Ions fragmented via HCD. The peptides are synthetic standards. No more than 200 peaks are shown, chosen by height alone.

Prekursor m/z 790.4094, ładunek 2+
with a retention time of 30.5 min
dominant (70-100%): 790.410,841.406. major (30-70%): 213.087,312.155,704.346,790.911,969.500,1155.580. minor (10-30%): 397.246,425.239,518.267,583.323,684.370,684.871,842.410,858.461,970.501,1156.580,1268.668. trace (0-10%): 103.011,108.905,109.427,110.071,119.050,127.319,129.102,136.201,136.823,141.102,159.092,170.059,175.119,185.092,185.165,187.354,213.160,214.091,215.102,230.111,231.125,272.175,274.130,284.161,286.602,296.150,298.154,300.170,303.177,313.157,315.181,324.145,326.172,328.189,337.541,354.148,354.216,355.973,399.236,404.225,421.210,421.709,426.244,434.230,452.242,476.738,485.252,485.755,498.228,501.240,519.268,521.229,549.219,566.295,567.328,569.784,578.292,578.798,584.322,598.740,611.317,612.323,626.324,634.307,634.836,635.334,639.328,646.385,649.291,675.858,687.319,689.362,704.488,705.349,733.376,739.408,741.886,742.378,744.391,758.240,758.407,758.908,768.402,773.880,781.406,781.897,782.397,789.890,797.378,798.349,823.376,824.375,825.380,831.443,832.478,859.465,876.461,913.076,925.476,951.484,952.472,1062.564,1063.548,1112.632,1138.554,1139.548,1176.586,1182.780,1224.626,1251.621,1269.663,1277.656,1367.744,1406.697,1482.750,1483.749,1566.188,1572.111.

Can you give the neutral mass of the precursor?
1578.804 Da, from (m/z − 1.00728) × 2.

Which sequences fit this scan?
- PDVLWKHWNTQR (confidence 0.99)

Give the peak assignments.
- 110.07: immonium H
- 159.09: immonium W
- 175.12: y1
- 185.09: a2
- 185.17: VL-CO internal
- 213.09: b2
- 213.16: VL internal
- 214.09: b2 iso1
- 215.10: DV internal
- 230.11: TQ internal
- 272.18: LW-CO internal
- 284.16: a3
- 296.15: HW-CO internal
- 300.17: LW internal
- 303.18: y2
- 312.16: b3
- 313.16: b3 iso1
- 315.18: WK internal
- 324.15: HW internal
- 328.19: DVL internal
- 397.25: a4
- 399.24: VLW internal
- 404.23: y3
- 421.21: y6²⁺
- 421.71: y6²⁺ iso1
- 425.24: b4
- 426.24: b4 iso1
- 452.24: WKH internal
- 476.74: y7-NH3²⁺
- 485.25: y7²⁺
- 485.76: y7²⁺ iso1
- 501.24: y4-NH3
- 518.27: y4
- 519.27: y4 iso1
- 569.78: y8-NH3²⁺
- 578.29: y8²⁺
- 578.80: y8²⁺ iso1
- 583.32: a5
- 584.32: a5 iso1
- 611.32: b5
- 612.32: b5 iso1
- 626.32: y9-NH3²⁺
- 634.84: y9²⁺
- 635.33: y9²⁺ iso1
- 639.33: b10²⁺
- 675.86: y10-NH3²⁺
- 684.37: y10²⁺
- 684.87: y10²⁺ iso1
- 687.32: y5-NH3
- 704.35: y5
- 705.35: y5 iso1
- 733.38: y11-NH3²⁺
- 739.41: b6
- 741.89: y11²⁺
- 781.41: prec-H2O²⁺
- 781.90: prec-NH3²⁺
- 782.40: prec-NH3²⁺ iso1
- 790.41: prec²⁺
- 790.91: prec²⁺ iso1
- 824.38: y6-NH3
- 825.38: y6-NH3 iso1
- 841.41: y6
- 842.41: y6 iso1
- 858.46: b7-H2O
- 859.47: b7-H2O iso1
- 876.46: b7
- 951.48: y7-H2O
- 952.47: y7-NH3
- 969.50: y7
- 970.50: y7 iso1
- 1062.56: b8
- 1138.55: y8-NH3
- 1139.55: y8-NH3 iso1
- 1155.58: y8
- 1156.58: y8 iso1
- 1176.59: b9
- 1251.62: y9-NH3
- 1268.67: y9
- 1269.66: y9 iso1
- 1277.66: b10
- 1367.74: y10
- 1482.75: y11
- 1483.75: y11 iso1